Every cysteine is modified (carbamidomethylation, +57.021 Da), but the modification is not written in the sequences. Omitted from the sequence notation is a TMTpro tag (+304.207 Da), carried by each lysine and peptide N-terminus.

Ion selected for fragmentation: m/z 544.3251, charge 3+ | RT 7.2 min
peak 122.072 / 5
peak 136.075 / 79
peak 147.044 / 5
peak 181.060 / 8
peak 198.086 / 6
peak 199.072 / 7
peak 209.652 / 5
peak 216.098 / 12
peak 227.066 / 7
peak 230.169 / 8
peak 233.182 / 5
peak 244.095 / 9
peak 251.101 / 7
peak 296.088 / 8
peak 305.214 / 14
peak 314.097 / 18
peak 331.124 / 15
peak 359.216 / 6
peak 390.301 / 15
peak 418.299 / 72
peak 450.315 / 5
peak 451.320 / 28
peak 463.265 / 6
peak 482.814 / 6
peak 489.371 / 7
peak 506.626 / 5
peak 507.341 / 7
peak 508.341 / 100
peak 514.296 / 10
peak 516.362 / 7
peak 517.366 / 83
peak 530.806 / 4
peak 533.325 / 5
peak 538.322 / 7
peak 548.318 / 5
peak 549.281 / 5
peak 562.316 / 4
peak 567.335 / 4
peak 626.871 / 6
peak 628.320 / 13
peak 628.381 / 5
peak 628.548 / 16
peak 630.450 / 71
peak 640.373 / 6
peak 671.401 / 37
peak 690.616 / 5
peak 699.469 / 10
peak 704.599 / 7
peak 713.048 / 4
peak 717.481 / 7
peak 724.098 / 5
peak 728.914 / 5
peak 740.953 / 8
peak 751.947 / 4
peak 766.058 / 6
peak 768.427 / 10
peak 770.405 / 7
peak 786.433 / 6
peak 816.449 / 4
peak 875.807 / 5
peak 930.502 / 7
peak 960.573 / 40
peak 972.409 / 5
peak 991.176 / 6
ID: LVLSQDYGK - almost certain
Modified residues: only the fixed ones
Chemical formula: C62[13C]14H125N13[15N]4O21
Calculated monoisotopic mass: 1629.9587 Da
Explained intensity: 69%
Backbone bonds with an ion: 8 of 8
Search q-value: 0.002
Protein match: Spectrin beta chain, non-erythrocytic 1 (SPTBN1, Q01082)
Location: 550-558
Species: Homo sapiens
Termini: one end was not made by the enzyme
Fragment assignments: imm(Y) 136.075 | int(SQ-18) 198.086 | int(SQ) 216.098 | int(QD) 244.095 | cleaved tag 305.214 | int(SQD) 331.124 | a1 390.301 | b1 418.299 | y1 451.320 | a2 489.371 | y2 508.341 | b2 517.366 | parent-18^3 538.322 | b3 630.450 | y3 671.401 | b4-18 699.469 | b4 717.481 | y4-18 768.427 | y4 786.433 | b6 960.573

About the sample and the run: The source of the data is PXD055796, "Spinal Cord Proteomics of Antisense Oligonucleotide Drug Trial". Organism: Homo sapiens. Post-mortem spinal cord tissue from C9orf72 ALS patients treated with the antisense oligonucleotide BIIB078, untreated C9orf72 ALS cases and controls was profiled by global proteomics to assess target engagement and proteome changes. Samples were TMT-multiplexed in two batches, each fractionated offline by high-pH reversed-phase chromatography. Digested with trypsin. Fragmentation: HCD; instrument: Orbitrap Astral.